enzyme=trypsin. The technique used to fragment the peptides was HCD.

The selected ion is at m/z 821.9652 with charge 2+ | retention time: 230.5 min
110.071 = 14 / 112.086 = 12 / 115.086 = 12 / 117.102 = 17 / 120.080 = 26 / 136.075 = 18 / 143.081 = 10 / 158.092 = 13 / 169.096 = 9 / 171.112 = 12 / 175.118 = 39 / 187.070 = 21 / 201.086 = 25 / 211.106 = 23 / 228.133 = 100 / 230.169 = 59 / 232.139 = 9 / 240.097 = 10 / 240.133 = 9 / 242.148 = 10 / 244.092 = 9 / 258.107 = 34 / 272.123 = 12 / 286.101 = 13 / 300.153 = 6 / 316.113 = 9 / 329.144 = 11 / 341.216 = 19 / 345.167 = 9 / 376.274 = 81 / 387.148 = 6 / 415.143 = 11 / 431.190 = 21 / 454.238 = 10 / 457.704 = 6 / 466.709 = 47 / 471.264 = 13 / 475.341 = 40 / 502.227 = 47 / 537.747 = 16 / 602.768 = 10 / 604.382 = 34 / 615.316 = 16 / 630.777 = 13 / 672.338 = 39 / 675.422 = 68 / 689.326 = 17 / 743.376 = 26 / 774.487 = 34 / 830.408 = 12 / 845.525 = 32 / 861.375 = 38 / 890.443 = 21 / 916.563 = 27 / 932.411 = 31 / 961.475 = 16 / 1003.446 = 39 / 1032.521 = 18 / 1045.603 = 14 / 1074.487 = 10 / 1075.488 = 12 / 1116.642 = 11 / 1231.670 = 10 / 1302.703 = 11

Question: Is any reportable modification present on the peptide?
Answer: Yes. Mods: a TMT 6/10/11-plex tag on K14.

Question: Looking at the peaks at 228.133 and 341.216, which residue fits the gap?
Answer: Taking the difference yields 113.083, in agreement with leucine or isoleucine (L/I), residue mass 113.084.

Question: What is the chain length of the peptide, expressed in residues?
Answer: 14 residues long.

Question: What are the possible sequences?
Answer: VQIADAEAAVAEVK[+229.1629]
Confidence: 0.99

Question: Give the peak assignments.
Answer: 228.133 is b2; 376.274 is y1; 675.422 is y4; 230.169 is intact tag; 475.341 is y2; 258.107 is internal ADA; 604.382 is y3; 774.487 is y5; 845.525 is y6; 916.563 is y7; 211.106 is b2-NH3; 341.216 is b3; 1045.603 is y8; 272.123 is internal AEA; 1302.703 is y11; 1116.642 is y9; 1231.670 is y10; 242.148 is internal AAV; 316.113 is internal DAE; 300.153 is internal IAD; 387.148 is internal ADAE

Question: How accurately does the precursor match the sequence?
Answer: By calculation the m/z is 821.9643, which means an error of +1.1 ppm.